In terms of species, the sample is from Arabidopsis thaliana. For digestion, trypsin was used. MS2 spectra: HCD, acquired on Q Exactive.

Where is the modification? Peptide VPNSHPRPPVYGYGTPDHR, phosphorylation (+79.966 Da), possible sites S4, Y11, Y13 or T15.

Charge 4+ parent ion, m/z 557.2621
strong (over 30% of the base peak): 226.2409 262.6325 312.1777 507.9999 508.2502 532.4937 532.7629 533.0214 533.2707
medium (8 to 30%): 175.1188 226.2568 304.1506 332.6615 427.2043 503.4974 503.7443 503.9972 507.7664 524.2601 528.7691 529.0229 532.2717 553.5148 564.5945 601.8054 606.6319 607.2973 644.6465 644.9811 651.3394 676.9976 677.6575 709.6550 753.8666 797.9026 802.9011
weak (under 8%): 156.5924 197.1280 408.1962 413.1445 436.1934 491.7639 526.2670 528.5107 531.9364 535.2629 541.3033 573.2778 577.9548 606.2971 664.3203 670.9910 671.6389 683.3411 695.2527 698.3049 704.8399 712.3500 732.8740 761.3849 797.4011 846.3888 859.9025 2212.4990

What is seen for b13²⁺ at 732.8740 and b14²⁺ at 761.3849 fits T15 and does not fit Y13. When tested against b12²⁺ at 651.3394, b13²⁺ at 732.8740 and b14²⁺ at 761.3849, the placement at T15 holds and the placement at Y11 does not. The fragment evidence, y14³⁺ at 564.5945, b12²⁺ at 651.3394 and b14²⁺ at 761.3849, agrees with T15 but not with S4. VPNSHPRPPVYGYGT(ph)PDHR, with T15 as the site.

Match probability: 99%
Ions assigned:
156.5924,y2²⁺
175.1188,y1
197.1280,b2
262.6325,y4²⁺
304.1506,y5-H3PO4²⁺
312.1777,y2
332.6615,y6-H3PO4²⁺
427.2043,y3
436.1934,int(PNSH)
491.7639,b9²⁺
524.2601,y4
532.4937,y18⁴⁺
532.7629,precursor-H3PO4⁴⁺
535.2629,b5
541.3033,b10²⁺
564.5945,y14³⁺
607.2973,y5-H3PO4
651.3394,b12²⁺
664.3203,y6-H3PO4
709.6550,y18³⁺
732.8740,b13²⁺
761.3849,b14²⁺
797.4011,y14-H3PO4²⁺
802.9011,b15-H3PO4²⁺
846.3888,y14²⁺